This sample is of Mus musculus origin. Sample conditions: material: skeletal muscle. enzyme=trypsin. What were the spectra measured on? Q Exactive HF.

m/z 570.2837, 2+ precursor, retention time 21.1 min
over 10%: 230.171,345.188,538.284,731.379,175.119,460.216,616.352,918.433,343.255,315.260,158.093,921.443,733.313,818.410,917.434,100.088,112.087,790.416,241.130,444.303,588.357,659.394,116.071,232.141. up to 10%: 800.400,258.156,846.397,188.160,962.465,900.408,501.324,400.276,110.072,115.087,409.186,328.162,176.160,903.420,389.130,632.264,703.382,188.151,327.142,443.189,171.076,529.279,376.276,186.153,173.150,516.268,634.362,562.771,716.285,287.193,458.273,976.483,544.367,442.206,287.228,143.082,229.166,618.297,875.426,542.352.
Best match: [TMT6plex]-ITGDDSM[Oxidation]R - firm
Molecular formula: C42[13C]4H79N12[15N]O18S; Matched intensity: 70%; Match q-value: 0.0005; Order not shown by the fragments: none
Fragment ions: 175.119 = y1; 409.186 = y3; 343.255 = b1; 444.303 = b2; 501.324 = b3; 616.352 = b4; 731.379 = b5; 818.410 = b6; 158.093 = y1-NH3; 258.156 = y2-CH4SO; 345.188 = y3-CH4SO; 460.216 = y4-CH4SO; 632.264 = y6-CH4SO; 733.313 = y7-CH4SO; 800.400 = b6-H2O; 315.260 = a1; 588.357 = a4; 703.382 = a5; 790.416 = a6; 538.284 = precursor-CH4SO++; 389.130 = int. TGDD; 112.087 = imm. R-NH3; 230.171 = whole tag